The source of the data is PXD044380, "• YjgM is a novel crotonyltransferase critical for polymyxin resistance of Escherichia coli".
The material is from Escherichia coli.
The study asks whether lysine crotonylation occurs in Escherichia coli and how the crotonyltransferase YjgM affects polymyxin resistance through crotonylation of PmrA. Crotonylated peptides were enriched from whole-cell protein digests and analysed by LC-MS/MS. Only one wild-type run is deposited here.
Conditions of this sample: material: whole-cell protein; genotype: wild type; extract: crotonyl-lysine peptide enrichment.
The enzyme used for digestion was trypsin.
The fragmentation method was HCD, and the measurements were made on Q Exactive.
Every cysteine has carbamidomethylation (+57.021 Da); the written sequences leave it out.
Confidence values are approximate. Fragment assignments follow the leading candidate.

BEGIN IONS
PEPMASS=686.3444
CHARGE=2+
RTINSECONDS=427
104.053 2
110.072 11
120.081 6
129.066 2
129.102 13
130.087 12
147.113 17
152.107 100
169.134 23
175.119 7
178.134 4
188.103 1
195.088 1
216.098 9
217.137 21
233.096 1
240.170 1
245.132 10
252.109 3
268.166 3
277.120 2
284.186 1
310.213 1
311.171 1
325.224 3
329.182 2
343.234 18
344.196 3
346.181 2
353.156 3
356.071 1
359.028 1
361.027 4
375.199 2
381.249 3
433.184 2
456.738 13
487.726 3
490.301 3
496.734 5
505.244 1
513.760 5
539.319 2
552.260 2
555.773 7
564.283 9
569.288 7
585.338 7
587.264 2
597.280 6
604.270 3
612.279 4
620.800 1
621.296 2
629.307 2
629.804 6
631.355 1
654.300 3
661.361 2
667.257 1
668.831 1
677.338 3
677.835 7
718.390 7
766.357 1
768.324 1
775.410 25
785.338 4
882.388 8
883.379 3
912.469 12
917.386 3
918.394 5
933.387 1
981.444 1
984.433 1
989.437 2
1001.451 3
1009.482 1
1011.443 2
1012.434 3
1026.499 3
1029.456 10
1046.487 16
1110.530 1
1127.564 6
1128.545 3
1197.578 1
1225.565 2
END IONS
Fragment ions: 147.113 -> y1 | 343.234 -> y2 | 490.301 -> y3 | 661.361 -> y5 | 718.390 -> y6 | 775.410 -> y7 | 912.469 -> y8 | 456.738 -> y8++ | 513.760 -> y9++ | 1127.564 -> y10 | 564.283 -> y10++ | 629.804 -> y11++ | 245.132 -> b2 | 346.181 -> b3 | 597.280 -> b5 | 654.300 -> b6 | 882.388 -> b9 | 1029.456 -> b10 | 129.102 -> y1-H2O | 130.087 -> y1-NH3 | 325.224 -> y2-H2O | 1009.482 -> y9-NH3 | 505.244 -> y9-NH3++ | 1110.530 -> y10-NH3 | 555.773 -> y10-NH3++ | 620.800 -> y11-H2O++ | 621.296 -> y11-NH3++ | 433.184 -> b9-NH3++ | 1011.443 -> b10-H2O | 1012.434 -> b10-NH3 | 217.137 -> a2 | 569.288 -> a5 | 677.338 -> precursor-H2O++ | 677.835 -> precursor-NH3++ | 188.103 -> TN-CO internal | 195.088 -> HG internal | 216.098 -> TN internal | 233.096 -> MT internal | 252.109 -> NH internal | 344.196 -> FK[Crotonyl] internal | 353.156 -> TNH internal | 104.053 -> imm M | 110.072 -> imm H | 120.081 -> imm F
Candidates, best first:
1. LMTNHGGGNFK[Crotonyl]K 0.99
Calculated monoisotopic mass: 1370.6765 Da
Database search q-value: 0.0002
Organism: Escherichia coli
Measured neutral mass: 1370.674 Da
Order not fixed by the main ion series: G8-N9